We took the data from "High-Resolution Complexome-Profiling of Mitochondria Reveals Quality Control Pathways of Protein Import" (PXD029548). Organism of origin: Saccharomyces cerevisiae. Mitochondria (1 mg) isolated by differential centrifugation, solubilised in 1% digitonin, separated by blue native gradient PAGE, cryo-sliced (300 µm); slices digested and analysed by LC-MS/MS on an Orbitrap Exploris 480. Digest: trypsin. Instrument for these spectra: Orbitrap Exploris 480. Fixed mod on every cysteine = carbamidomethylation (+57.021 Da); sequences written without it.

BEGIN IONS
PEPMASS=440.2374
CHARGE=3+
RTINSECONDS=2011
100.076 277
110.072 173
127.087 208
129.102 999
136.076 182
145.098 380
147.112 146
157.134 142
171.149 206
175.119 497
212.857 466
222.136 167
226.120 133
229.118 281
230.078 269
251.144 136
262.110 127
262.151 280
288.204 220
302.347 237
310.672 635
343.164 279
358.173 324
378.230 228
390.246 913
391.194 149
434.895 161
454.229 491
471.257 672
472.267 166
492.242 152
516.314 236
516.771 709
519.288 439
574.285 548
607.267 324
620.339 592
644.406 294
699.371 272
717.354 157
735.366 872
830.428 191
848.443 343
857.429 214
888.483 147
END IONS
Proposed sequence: KNDILDTESRK (prob. 99%)
Calculated mass: 1317.6888 Da; Intensity explained: 55%; Taxon: Saccharomyces cerevisiae
Fragment assignments: 129.102 [y1-H2O]; 147.112 [y1]; 226.120 [b2-NH3]; 229.118 [DI internal]; 230.078 [ND internal]; 251.144 [y4-H2O(2+)]; 310.672 [y5(2+)]; 343.164 [NDI internal]; 358.173 [b3]; 390.246 [y3]; 454.229 [b4-NH3]; 471.257 [b4]; 472.267 [y8-H2O(2+)]; 519.288 [y4]; 620.339 [y5]; 699.371 [b6]; 717.354 [y6-H2O]; 735.366 [y6]; 830.428 [y7-H2O]; 848.443 [y7]